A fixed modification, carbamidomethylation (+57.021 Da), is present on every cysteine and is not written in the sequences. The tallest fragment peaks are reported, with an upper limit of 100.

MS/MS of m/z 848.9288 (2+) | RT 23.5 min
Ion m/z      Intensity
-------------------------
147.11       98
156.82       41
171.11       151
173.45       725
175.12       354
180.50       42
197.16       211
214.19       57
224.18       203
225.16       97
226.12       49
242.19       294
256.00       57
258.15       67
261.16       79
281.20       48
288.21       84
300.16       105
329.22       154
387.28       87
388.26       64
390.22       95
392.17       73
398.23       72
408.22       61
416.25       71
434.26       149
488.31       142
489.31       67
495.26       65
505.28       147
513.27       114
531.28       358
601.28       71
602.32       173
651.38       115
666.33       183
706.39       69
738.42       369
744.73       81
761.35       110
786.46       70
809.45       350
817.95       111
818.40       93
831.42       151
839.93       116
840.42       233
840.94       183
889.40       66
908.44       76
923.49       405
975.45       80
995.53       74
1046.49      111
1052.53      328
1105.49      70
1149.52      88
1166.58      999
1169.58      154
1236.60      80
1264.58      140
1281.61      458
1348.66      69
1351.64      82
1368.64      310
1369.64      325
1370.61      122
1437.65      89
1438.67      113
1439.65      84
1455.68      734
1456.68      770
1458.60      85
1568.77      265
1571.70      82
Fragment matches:
m/z 175.12: y_1
m/z 214.19: a_2
m/z 224.18: b_2-H2O
m/z 225.16: b_2-NH3
m/z 242.19: b_2
m/z 288.21: y_2
m/z 329.22: b_3
m/z 388.26: a_4
m/z 416.25: b_4
m/z 488.31: y_4
m/z 513.27: b_5-H2O
m/z 531.28: b_5
m/z 651.38: y_5
m/z 738.42: y_6
m/z 809.45: y_7
m/z 839.93: p-H2O^2
m/z 840.42: p-NH3^2
m/z 923.49: y_8
m/z 1046.49: b_10
m/z 1052.53: y_9
m/z 1166.58: y_10
m/z 1264.58: y_11-NH3
m/z 1281.61: y_11
m/z 1368.64: y_12
m/z 1369.64: y_12 iso1
m/z 1437.65: y_13-H2O
m/z 1455.68: y_13
m/z 1456.68: y_13 iso1
m/z 1568.77: y_14
Best candidate: KLSSN[Deamidated]NENASYTVLR (confidence 99%)
Modified residues: deamidation on N5
Calculated monoisotopic mass: 1695.8428 Da
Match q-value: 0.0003
Protein match: FAD dependent oxidoreductase (fixC, D5REM2)
Taxon: Fusobacterium nucleatum

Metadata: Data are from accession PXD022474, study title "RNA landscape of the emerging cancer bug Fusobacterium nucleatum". Derived from Fusobacterium nucleatum subsp. nucleatum ATCC 23726. Digestion: trypsin. The mass spectrometer used was Orbitrap Fusion, with HCD as the fragmentation method.